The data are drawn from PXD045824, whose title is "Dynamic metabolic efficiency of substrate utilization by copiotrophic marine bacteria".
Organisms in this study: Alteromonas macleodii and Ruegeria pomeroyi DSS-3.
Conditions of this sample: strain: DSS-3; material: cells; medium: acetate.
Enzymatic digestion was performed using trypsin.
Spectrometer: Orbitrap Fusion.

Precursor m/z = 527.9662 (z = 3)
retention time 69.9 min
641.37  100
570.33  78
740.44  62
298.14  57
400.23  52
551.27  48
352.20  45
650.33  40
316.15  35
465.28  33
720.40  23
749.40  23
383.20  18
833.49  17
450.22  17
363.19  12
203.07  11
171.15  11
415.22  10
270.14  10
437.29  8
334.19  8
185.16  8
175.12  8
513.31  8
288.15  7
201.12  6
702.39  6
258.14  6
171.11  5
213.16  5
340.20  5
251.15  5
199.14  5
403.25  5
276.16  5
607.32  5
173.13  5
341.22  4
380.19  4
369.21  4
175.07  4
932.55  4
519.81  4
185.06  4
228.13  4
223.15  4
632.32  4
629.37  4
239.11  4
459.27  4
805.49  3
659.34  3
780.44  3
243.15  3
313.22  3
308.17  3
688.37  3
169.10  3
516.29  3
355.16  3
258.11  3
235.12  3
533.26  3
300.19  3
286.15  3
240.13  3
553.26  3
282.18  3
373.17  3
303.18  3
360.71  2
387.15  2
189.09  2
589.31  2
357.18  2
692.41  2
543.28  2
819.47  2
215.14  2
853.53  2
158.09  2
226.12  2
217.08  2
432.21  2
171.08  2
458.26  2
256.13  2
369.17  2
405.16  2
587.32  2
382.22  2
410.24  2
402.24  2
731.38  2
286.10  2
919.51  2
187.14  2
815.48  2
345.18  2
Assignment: ITHIPTGIVVTSSEK (0.99)
Modified residues: none | Elemental formula: C70H120N18O23 | Theoretical neutral mass: 1580.8774 Da | Intensity explained: 36% | Bond coverage: 11 of 14 | From protein: Peptide chain release factor 2 (prfB, Q5LQA8) | Residues: 261-275
Assignments: {"187.14": "a2", "215.14": "b2", "256.13": "int. PTG", "258.14": "y2-18", "270.14": "int. VTS-18", "276.16": "y2", "282.18": "int. VVT-18", "288.15": "int. VTS", "300.19": "int. VVT", "334.19": "b3-18", "345.18": "y3-18", "352.20": "b3", "360.71": "b7(2+)", "363.19": "y3", "369.21": "int. IPTG", "405.16": "int. TSSE", "432.21": "y4-18", "437.29": "a4", "450.22": "y4", "465.28": "b4", "533.26": "y5-18", "551.27": "y5", "632.32": "y6-18", "650.33": "y6", "692.41": "a7", "702.39": "b7-18", "720.40": "b7", "731.38": "y7-18", "749.40": "y7", "805.49": "a8", "815.48": "b8-18", "833.49": "b8", "919.51": "y9", "932.55": "b9"}
Apparently also in the isolation window: DSIVAGIPAGR, 2+, precursor 528.29. Ions: y1 175.12, b2 203.07, y3 303.18, b3 316.15, y4 400.23, b4 415.22, y5 513.31, b6 543.28, y6 570.33, y7 641.37, y8 740.44, y9 853.53